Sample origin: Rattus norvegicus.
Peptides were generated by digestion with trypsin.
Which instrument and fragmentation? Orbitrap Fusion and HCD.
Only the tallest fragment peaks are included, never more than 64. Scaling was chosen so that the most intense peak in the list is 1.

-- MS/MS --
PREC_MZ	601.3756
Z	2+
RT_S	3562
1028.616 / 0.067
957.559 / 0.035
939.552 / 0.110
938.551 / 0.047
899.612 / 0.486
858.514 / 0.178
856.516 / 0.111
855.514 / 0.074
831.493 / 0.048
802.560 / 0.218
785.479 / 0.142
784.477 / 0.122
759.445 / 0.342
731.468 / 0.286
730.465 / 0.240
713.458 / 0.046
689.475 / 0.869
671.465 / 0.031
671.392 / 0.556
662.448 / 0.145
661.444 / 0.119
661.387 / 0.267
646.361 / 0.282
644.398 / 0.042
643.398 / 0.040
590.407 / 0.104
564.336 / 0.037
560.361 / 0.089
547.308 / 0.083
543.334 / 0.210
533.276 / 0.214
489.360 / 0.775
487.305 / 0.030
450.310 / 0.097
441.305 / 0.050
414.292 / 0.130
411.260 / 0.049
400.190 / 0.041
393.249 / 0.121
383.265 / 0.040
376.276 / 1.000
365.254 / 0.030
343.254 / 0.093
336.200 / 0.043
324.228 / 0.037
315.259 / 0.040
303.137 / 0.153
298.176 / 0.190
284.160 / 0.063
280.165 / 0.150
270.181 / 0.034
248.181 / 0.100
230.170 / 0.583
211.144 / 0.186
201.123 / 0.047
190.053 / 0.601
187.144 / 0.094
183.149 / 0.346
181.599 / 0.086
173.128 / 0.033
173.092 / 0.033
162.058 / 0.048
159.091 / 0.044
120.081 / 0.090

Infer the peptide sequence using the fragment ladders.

For the precursor at m/z 601.3756 in charge state 2+, the neutral mass is 1200.737 Da.

Series: y; read from: C-terminus; start: water plus a proton (19.018):
y1 376.276: +357.258 = K(+229.16)
y2 489.360: +113.084 = L/I
y4 689.475: +200.115 = a gap that could be L/I + S, or T + V
y5 802.560: +113.085 = L/I
y6 899.612: +97.052 = P
From: last y ion; to: whole peptide (MH+); difference: 302.13 = an unresolved gap

Reading the b ions from the N-terminus, with a proton (1.007) as the start:
b1 190.053: +189.046 = M(+15.99) with the terminal +42.01
b2 303.137: +113.084 = L/I
b3 400.190: +97.053 = P

That gives (+42.01)-M(+15.99)LPL[200.115]LK(+229.16); these steps do not settle the rest. Read L as L or I.

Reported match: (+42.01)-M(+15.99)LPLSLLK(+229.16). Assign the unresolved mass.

200.115 = SL (calculated 200.116)
The peptide's calculated mass is 1200.735 Da.

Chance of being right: 99%
Fragment annotation:
a1: 162.058
b1: 190.053
tag ion: 230.170
int(PLS-H2O): 280.165
int(PLS): 298.176
b2: 303.137
int(LPL): 324.228
y1: 376.276
b3: 400.190
int(LPLS): 411.260
y6-H2O++: 441.305
y6++: 450.310
y2: 489.360
y4-H2O: 671.465
y4: 689.475
y5: 802.560
y6: 899.612